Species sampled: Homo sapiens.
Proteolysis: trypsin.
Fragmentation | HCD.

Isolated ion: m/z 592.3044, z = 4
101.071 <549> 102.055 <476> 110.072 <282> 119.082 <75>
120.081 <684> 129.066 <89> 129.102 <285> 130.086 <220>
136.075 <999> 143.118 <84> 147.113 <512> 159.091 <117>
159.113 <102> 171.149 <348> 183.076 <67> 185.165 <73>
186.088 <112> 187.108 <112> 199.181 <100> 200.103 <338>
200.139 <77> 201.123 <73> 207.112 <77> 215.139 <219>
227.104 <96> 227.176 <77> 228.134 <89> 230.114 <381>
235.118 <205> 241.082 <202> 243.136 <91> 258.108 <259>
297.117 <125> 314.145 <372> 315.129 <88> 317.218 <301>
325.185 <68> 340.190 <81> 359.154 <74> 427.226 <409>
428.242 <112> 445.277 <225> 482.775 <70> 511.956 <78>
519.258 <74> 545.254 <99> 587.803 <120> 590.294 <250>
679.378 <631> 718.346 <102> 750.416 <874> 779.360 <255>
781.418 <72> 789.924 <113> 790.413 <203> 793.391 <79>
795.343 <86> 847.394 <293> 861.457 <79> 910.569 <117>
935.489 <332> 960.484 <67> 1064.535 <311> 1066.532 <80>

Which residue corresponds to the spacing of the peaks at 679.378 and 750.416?
The difference is 71.038, which corresponds to alanine (A), residue mass 71.037.

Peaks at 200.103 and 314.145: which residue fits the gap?
Difference 114.042, in line with asparagine (N) (residue mass 114.043).

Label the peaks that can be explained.
101.07  imm(Q)
102.06  imm(E)
120.08  imm(F)
129.10  y1-H2O
130.09  y1-NH3
136.08  imm(Y)
147.11  y1
159.11  y3 2+
183.08  b2-NH3
186.09  internal-GQ
199.18  internal-LL-CO
200.10  b2
200.14  internal-NL-CO
215.14  internal-LT
227.18  internal-LL
228.13  internal-NL
230.11  internal-TQ
243.14  internal-EL
258.11  internal-QE
297.12  b3-NH3
314.15  b3
315.13  internal-QEG
317.22  y3
340.19  y6 2+
359.15  internal-TQE
427.23  b4
445.28  y4
519.26  internal-QNLY
587.80  precursor-H2O 4+
590.29  b5
679.38  y6
718.35  b6
750.42  y7
847.39  b7
861.46  y8-NH3
935.49  y9
960.48  b8
1064.54  y10

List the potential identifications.
AQNLYQELLTQEGQASFQGLK [99%]

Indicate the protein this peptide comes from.
Apolipoprotein B-100 (APOB, P04114), residues 4148 to 4168.

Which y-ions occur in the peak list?
y1, y3, y4, y6, y7, y9 and y10.

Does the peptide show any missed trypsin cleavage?
Missed cleavages: none.